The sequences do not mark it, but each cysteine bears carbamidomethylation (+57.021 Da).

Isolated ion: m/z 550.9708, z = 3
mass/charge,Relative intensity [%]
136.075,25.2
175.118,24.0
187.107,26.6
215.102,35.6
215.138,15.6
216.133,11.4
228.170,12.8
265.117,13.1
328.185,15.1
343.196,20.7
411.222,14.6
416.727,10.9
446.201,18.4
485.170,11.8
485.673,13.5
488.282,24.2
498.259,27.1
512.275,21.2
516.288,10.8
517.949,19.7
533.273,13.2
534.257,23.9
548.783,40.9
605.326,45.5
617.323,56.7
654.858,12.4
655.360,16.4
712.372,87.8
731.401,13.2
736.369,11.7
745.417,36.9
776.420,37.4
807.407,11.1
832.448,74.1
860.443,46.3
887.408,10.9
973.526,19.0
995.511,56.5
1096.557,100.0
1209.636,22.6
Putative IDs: {"VKDVITYSKEEALR": "secure"}
Mods: none
Formula: C73H123N19O24
Calculated monoisotopic mass: 1649.8988 Da
Mass error: -5.0 ppm
Intensity explained: 78%
Bonds covered: 11 of 13
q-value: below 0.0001
Protein match: ATPase AAA-2 domain protein (Fjoh_2583, A5FGR7)
Location: 9-22
Species: Flavobacterium johnsoniae
Order not shown by the fragments: E11-L13
Matched peaks: {"1096.557": "y9", "712.372": "y12++", "832.448": "y7", "617.323": "y5", "995.511": "y8", "605.326": "y10++", "548.783": "y9++", "776.420": "y13++", "745.417": "y6", "215.102": "internal DV", "498.259": "y8++", "187.107": "internal DV-CO", "136.075": "imm Y", "488.282": "y4", "175.118": "y1", "1209.636": "y10", "343.196": "b3", "517.949": "y13+++", "655.360": "y11++ isotope", "215.138": "internal IT", "328.185": "internal DVI", "265.117": "internal TY", "228.170": "b2", "654.858": "y11++", "216.133": "internal SK", "416.727": "y7++"}

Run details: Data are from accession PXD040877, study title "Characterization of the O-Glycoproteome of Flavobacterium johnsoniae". The specimen is from Flavobacterium johnsoniae UW101. Recorded for this sample: strain: UW101; material: soluble fraction; extract: SDS-PAGE gel bands, trypsin digest. Enzyme: trypsin. Recorded on Orbitrap Fusion Lumos.